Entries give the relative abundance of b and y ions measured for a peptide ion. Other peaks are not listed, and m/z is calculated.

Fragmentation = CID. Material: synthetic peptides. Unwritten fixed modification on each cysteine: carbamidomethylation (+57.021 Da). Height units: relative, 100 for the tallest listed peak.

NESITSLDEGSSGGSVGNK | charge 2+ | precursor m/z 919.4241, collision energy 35
261.156[1] y_2 / 318.177[15] y_3 / 331.125[5] b_3 / 417.246[10] y_4 / 425.207[1] y_10++ /
444.209[3] b_4 / 504.278[8] y_5 / 545.257[10] b_5 / 547.241[1] y_12++ / 561.299[10] y_6 /
618.321[32] y_7 / 632.289[5] b_6 / 647.299[1] y_14++ / 697.823[5] y_15++ / 705.353[31] y_8 /
745.373[13] b_7 / 754.365[4] y_16++ / 792.385[24] y_9 / 797.881[13] y_17++ / 849.406[62] y_10 /
860.400[20] b_8 / 862.403[3] y_18++ / 978.449[34] y_11 / 989.442[13] b_9 / 1046.464[9] b_10 /
1093.476[100] y_12 / 1133.496[11] b_11 / 1206.560[36] y_13 / 1220.528[5] b_12 / 1277.549[6] b_13 /
1293.592[62] y_14 / 1334.571[4] b_14 / 1394.639[75] y_15 / 1421.603[8] b_15 / 1507.724[9] y_16 /
1520.671[17] b_16 / 1577.693[4] b_17 / 1594.755[9] y_17 / 1691.735[8] b_18

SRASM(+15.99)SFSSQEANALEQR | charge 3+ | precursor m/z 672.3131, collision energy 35
244.140[1] b_2 / 273.156[1] y_4++ / 275.126[1] b_5++ / 303.178[31] y_2 / 315.178[1] b_3 /
318.642[1] b_6++ / 365.696[2] y_6++ / 392.176[8] b_7++ / 401.214[2] y_7++ / 402.210[2] b_4 /
432.220[98] y_3 / 435.692[6] b_8++ / 465.736[3] y_8++ / 479.208[6] b_9++ / 529.765[8] y_9++ /
543.238[20] b_10++ / 545.304[65] y_4 / 549.245[5] b_5 / 573.281[10] y_10++ / 607.759[79] b_11++ /
616.341[39] y_5 / 616.797[39] y_11++ / 636.277[16] b_6 / 643.278[57] b_12++ / 690.331[1] y_12++ /
700.299[33] b_13++ / 730.384[57] y_6 / 733.847[4] y_13++ / 735.818[100] b_14++ / 783.345[81] b_7 /
792.360[100] b_15++ / 801.421[56] y_7 / 807.365[2] y_14++ / 856.881[63] b_16++ / 870.377[14] b_8 /
886.399[1] y_16++ / 920.910[45] b_17++ / 930.464[31] y_8 / 957.409[10] b_9 / 1058.522[7] y_9 /
1085.468[6] b_10 / 1145.555[3] y_10 / 1214.511[5] b_11 / 1232.587[3] y_11 / 1285.548[1] b_12 /
1399.591[1] b_13 / 1470.628[1] b_14

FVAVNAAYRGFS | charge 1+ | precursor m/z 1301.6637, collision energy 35
417.250[2] b_4 / 466.241[4] y_4 / 531.293[2] b_5 / 602.330[6] b_6 / 629.304[8] y_5 /
673.367[5] b_7 / 700.341[8] y_6 / 771.378[17] y_7 / 836.430[9] b_8 / 885.421[10] y_8 /
984.490[13] y_9 / 992.531[100] b_9 / 1049.553[20] b_10 / 1055.527[9] y_10 / 1154.595[6] y_11 /
1196.621[68] b_11

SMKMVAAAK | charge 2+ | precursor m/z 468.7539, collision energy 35
147.113[11] y_1 / 218.150[8] y_2 / 219.080[7] b_2 / 230.150[2] y_5++ / 289.145[4] b_5++ /
289.187[4] y_3 / 347.175[5] b_3 / 359.718[91] y_7++ / 360.183[91] b_7++ / 395.701[3] b_8++ /
425.238[25] y_8++ / 459.293[100] y_5 / 478.215[10] b_4 / 577.284[7] b_5 / 590.333[77] y_6 /
648.321[5] b_6 / 718.428[62] y_7 / 719.358[23] b_7 / 790.395[18] b_8 / 849.469[1] y_8